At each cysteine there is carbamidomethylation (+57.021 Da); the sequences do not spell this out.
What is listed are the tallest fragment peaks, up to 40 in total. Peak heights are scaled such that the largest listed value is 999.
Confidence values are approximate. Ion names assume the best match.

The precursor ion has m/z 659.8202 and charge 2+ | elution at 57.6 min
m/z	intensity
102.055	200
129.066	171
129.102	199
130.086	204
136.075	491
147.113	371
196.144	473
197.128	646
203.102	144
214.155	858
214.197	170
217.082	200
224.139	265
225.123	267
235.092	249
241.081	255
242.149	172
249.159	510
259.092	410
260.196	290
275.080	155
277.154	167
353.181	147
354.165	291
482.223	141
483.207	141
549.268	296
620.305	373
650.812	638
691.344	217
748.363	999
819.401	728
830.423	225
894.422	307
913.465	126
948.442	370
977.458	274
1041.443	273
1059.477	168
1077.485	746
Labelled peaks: 147.113 = y1, 260.196 = y2, 549.268 = y4, 620.305 = y5, 691.344 = y6, 748.363 = y7, 819.401 = y8, 948.442 = y9, 1077.485 = y10, 242.149 = b2, 129.102 = y1-H2O, 130.086 = y1-NH3, 1059.477 = y10-H2O, 224.139 = b2-H2O, 225.123 = b2-NH3, 353.181 = b3-H2O, 354.165 = b3-NH3, 482.223 = b4-H2O, 483.207 = b4-NH3, 214.155 = a2, 650.812 = parent-H2O(2+), 129.066 = int AG, 241.081 = int EE-H2O, 259.092 = int EE, 102.055 = immonium E
Plausible peptides:
#1 QIEEAGAACELK 99%
Formula: C54H91N15O21S
Calculated mass: 1317.6235 Da
Precursor error: +1.8 ppm
Bond coverage: 9 of 11
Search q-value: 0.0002

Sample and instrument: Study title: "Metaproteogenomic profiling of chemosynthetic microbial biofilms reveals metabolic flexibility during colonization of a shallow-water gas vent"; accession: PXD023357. Recorded for this sample: organism: microbial mat metagenome (Epsilon- and Gammaproteobacteria); material: filamentous microbial biofilm; setting: shallow-water marine gas vent, about 3 m depth; extract: total protein, Laemmli buffer and urea, in-gel trypsin digest; method: label-free nanoLC-MS/MS, C18, Q Exactive HF, data-dependent acquisition. The enzyme used for digestion was trypsin.